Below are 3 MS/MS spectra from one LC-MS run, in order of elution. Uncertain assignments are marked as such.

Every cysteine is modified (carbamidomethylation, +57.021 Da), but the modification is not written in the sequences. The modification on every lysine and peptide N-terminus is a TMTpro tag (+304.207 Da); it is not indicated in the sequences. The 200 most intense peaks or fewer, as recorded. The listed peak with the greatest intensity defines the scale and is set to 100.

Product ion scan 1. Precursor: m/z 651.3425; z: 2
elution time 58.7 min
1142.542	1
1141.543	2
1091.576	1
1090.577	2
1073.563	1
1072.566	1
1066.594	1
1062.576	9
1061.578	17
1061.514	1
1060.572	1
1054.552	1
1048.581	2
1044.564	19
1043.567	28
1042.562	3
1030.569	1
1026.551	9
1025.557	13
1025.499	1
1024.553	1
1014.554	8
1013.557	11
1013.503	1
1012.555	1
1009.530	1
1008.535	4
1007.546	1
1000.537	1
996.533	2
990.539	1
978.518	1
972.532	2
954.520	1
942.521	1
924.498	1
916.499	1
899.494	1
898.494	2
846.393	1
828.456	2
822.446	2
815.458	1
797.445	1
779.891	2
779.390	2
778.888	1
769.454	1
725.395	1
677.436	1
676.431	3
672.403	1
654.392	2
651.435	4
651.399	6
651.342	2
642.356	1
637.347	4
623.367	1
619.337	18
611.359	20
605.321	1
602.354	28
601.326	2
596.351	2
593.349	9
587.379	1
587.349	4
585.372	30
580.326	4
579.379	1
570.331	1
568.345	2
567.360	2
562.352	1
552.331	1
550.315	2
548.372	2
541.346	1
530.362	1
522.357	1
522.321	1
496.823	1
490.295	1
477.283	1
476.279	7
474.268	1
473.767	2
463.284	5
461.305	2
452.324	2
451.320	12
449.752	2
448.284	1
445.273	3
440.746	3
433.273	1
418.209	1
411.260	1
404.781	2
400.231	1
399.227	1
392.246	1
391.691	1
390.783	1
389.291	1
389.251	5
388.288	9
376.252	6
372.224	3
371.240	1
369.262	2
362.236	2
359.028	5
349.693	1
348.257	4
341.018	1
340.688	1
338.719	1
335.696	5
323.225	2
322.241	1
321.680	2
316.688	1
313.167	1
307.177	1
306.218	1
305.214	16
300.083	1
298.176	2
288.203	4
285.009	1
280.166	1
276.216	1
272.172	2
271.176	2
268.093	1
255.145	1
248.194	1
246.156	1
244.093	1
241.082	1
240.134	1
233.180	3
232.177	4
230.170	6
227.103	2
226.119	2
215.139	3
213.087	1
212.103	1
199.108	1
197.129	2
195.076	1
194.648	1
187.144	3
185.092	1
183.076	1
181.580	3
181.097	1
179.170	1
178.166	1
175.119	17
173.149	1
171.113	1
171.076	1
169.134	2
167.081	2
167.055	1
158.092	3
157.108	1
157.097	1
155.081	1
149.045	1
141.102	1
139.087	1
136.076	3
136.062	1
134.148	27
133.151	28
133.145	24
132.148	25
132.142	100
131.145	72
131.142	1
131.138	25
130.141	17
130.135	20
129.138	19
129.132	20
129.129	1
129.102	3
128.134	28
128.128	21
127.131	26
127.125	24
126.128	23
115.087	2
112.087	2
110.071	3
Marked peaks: 112.087: imm. R-17, 126.128: reporter ion, 127.125: reporter ion, 127.131: reporter ion, 128.128: reporter ion, 128.134: reporter ion, 129.129: reporter ion, 129.132: reporter ion, 129.138: reporter ion, 130.135: reporter ion, 130.141: reporter ion, 131.138: reporter ion, 131.142: reporter ion, 131.145: reporter ion, 132.142: reporter ion, 132.148: reporter ion, 133.145: reporter ion, 133.151: reporter ion, 134.148: reporter ion, 157.108: y1-18, 158.092: y1-17, 175.119: y1, 271.176: y2-17, 280.166: PVT-18 internal, 288.203: y2, 298.176: PVT internal, 305.214: intact tag, 306.218: intact tag iso1, 348.257: a1, 371.240: y3-18, 372.224: y3-17, 376.252: b1, 389.251: y3, 411.260: PVTL internal, 445.273: b2-18, 463.284: b2, 522.321: a3, 550.315: b3, 567.360: y5-18, 568.345: y5-17, 585.372: y5, 602.354: p-98^2+, 619.337: b4-98, 651.342: p^2+, 654.392: y6-98, 815.458: b6-98, 828.456: y8-98, 916.499: b7-98
Hits:
* ASSS[+79.9663]PVTLR [near certain, 99%]
PTMs: phosphorylation on S4
Cleavages seen: 7 of 8
Taxon: Homo sapiens
Neutral mass: 1300.670 Da

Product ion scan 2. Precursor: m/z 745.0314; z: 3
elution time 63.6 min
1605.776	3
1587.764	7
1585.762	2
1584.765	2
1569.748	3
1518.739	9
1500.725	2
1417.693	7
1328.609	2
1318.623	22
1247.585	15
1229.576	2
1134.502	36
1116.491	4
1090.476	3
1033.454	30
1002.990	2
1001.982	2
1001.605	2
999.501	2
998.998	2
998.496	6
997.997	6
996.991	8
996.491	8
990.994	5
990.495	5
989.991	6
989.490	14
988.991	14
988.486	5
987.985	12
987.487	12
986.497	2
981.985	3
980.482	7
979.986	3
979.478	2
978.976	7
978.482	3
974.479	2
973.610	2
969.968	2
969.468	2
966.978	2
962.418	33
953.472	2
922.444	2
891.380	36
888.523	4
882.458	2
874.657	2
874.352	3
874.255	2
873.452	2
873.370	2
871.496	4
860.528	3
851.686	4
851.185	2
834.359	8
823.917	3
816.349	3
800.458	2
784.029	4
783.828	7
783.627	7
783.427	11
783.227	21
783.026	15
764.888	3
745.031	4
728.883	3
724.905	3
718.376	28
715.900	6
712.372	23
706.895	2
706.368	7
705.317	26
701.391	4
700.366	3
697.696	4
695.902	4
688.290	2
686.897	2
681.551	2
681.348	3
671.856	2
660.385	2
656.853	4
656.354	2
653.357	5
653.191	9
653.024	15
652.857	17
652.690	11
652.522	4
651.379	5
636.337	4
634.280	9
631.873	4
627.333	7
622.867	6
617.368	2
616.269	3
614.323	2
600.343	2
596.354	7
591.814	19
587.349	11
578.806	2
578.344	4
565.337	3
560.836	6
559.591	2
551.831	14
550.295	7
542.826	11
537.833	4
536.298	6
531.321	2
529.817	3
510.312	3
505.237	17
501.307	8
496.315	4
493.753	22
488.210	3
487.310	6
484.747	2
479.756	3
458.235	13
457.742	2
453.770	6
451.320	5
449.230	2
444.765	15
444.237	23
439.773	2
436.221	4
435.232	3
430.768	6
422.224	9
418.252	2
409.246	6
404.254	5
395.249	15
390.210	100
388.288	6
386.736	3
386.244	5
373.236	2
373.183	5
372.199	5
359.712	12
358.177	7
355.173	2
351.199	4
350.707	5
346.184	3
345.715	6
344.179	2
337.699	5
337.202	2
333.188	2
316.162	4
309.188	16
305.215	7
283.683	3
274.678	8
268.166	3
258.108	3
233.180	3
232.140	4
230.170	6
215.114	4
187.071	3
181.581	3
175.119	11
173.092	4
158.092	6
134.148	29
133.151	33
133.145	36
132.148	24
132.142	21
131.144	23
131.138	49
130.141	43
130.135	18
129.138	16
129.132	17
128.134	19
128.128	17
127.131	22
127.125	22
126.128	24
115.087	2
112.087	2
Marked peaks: 112.087: imm. R-17, 126.128: reporter ion, 127.125: reporter ion, 127.131: reporter ion, 128.128: reporter ion, 128.134: reporter ion, 129.132: reporter ion, 129.138: reporter ion, 130.135: reporter ion, 130.141: reporter ion, 131.138: reporter ion, 131.144: reporter ion, 132.142: reporter ion, 132.148: reporter ion, 133.145: reporter ion, 133.151: reporter ion, 134.148: reporter ion, 158.092: y1-17, 173.092: TA internal, 175.119: y1, 187.071: GE internal, 215.114: y2-17, 232.140: y2, 258.108: AGE internal, 274.678: b2^2+, 305.215: intact tag, 309.188: b3-98^2+, 316.162: y3-17, 333.188: y3, 358.177: b3^2+, 359.712: b4-98^2+, 372.199: y4-18, 373.183: y4-17, 390.210: y4, 409.246: b5-98^2+, 444.765: b6-98^2+, 449.230: b5-18^2+, 458.235: b5^2+, 484.747: b6-18^2+, 488.210: y5-17, 493.753: b6^2+, 501.307: b7-98^2+, 505.237: y5, 531.321: b2-17, 550.295: b7^2+, 551.831: b8-98^2+, 587.349: b9-98^2+, 591.814: b8-18^2+, 616.269: y6-18, 617.368: b3-98, 622.867: b10-98^2+, 627.333: b9-18^2+, 634.280: y6, 636.337: b9^2+, 651.379: b11-98^2+, 671.856: b10^2+, 688.290: y7-17, 700.366: b11^2+, 705.317: y7, 712.372: p-98^3+, 715.900: b12-98^2+, 745.031: p^3+, 764.888: b12^2+, 816.349: y8-18, 834.359: y8, 873.370: y9-18, 873.452: b15-98^2+, 874.352: y9-17, 888.523: b6-98, 891.380: y9, 922.444: b15^2+, 962.418: y10, 969.468: b6-17, 986.497: b6, 1001.605: b7-98, 1033.454: y11, 1116.491: y12-18, 1134.502: y12, 1229.576: y13-18, 1247.585: y13, 1318.623: y14, 1417.693: y15, 1500.725: y16-18, 1518.739: y16, 1587.764: y17-98
Hits:
* SRS[+79.9663]TVALTAAGEAEDGTGR [very likely, 90%]
* S[+79.9663]RSTVALTAAGEAEDGTGR [long shot, 10%]
Localization is not certain.
PTMs: phosphorylation on S3
Cleavages seen: 17 of 18
Taxon: Homo sapiens
Neutral mass: 2232.072 Da

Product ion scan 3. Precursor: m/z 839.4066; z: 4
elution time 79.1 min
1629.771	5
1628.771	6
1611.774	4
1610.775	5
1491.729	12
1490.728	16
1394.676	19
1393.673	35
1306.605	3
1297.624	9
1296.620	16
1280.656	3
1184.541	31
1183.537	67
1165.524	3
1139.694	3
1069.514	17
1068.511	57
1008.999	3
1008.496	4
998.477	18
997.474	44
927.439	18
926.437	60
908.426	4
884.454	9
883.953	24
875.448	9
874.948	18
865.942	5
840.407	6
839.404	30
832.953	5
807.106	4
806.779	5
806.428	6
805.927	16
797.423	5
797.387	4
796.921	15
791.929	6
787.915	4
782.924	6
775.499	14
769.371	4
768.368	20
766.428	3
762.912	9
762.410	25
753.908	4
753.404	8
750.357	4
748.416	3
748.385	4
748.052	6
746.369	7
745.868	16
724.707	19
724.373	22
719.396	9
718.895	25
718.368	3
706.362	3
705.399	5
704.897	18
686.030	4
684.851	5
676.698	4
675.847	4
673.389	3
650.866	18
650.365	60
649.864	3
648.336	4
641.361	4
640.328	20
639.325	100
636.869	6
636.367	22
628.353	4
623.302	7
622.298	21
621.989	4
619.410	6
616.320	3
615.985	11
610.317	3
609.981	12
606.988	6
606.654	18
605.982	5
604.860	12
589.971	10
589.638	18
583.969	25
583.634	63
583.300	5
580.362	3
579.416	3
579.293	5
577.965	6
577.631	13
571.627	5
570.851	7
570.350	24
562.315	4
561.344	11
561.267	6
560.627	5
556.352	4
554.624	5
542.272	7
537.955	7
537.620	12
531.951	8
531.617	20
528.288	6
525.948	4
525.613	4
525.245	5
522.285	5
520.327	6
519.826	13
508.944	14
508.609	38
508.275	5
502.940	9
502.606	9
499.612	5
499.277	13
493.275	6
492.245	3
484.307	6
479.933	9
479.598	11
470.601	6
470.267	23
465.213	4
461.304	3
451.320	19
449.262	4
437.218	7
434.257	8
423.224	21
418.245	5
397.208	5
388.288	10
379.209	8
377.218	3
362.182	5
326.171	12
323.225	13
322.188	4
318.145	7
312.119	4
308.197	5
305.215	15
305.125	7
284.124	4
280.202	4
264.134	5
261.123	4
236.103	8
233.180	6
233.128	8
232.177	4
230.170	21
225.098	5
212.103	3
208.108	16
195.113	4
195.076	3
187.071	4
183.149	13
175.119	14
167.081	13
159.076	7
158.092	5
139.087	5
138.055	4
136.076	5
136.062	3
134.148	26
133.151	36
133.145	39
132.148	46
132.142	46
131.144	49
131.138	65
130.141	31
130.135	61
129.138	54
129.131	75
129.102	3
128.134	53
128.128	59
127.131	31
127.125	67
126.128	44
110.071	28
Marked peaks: 110.071: imm. H, 126.128: reporter ion, 127.125: reporter ion, 127.131: reporter ion, 128.128: reporter ion, 128.134: reporter ion, 129.131: reporter ion, 129.138: reporter ion, 130.135: reporter ion, 130.141: reporter ion, 131.138: reporter ion, 131.144: reporter ion, 132.142: reporter ion, 132.148: reporter ion, 133.145: reporter ion, 133.151: reporter ion, 134.148: reporter ion, 136.076: imm. Y, 158.092: y1-17, 159.076: AS internal, 175.119: y1, 187.071: DA internal, 195.113: PP internal, 225.098: HS internal, 233.128: PY-28 internal, 261.123: PY internal, 305.215: intact tag, 308.197: PPI internal, 318.145: PYG internal, 322.188: y2, 326.171: PID internal, 362.182: y3-17, 379.209: y3, 397.208: PIDA internal, 423.224: PPID internal, 434.257: b1, 465.213: PYGF internal, 479.598: b7^3+, 479.933: b7^3+ iso1, 484.307: b3^2+, 508.609: b8^3+, 508.944: b8^3+ iso1, 519.826: b4^2+, 520.327: b4^2+ iso1, 525.245: y4-17, 537.620: b9^3+, 537.955: b9^3+ iso1, 542.272: y4, 561.344: b5-18^2+, 570.350: b5^2+, 570.851: b5^2+ iso1, 622.298: b11^3+, 639.325: y5, 640.328: y5 iso1, 641.361: b6-18^2+, 650.365: b6^2+, 650.866: b6^2+ iso1, 718.895: b7^2+, 719.396: b7^2+ iso1, 745.868: y14^2+, 746.369: y14^2+ iso1, 750.357: y6-18, 753.404: b8-18^2+, 753.908: b8-18^2+ iso1, 762.410: b8^2+, 762.912: b8^2+ iso1, 768.368: y6, 769.371: y6 iso1, 796.921: b9-18^2+, 797.423: b9-18^2+ iso1, 805.927: b9^2+, 806.428: b9^2+ iso1, 839.404: p^4+, 883.953: b11-98^2+, 884.454: b11-98^2+ iso1, 908.426: y8-18, 926.437: y8, 927.439: y8 iso1, 997.474: y9, 998.477: y9 iso1, 1068.511: y10, 1069.514: y10 iso1, 1139.694: b5, 1165.524: y11-18, 1183.537: y11, 1184.541: y11 iso1, 1296.620: y12, 1297.624: y12 iso1, 1393.673: y13, 1394.676: y13 iso1, 1490.728: y14, 1491.729: y14 iso1
Hits:
* EKTATCHSSSS[+79.9663]PPIDAASAEPYGFR [likely, 70%]
* EKTATCHSSS[+79.9663]SPPIDAASAEPYGFR [long shot, 15%]
* EKTATCHSS[+79.9663]SSPPIDAASAEPYGFR [long shot, 10%]
* EKTATCHS[+79.9663]SSSPPIDAASAEPYGFR [long shot, 5%]
Localization is not certain.
Taxon: Homo sapiens
Neutral mass: 3353.597 Da

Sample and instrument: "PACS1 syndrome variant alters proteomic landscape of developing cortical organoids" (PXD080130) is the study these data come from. Biological source: Homo sapiens. The digesting enzyme was trypsin. Fragmentation was carried out by HCD, with Orbitrap Fusion Lumos as the instrument.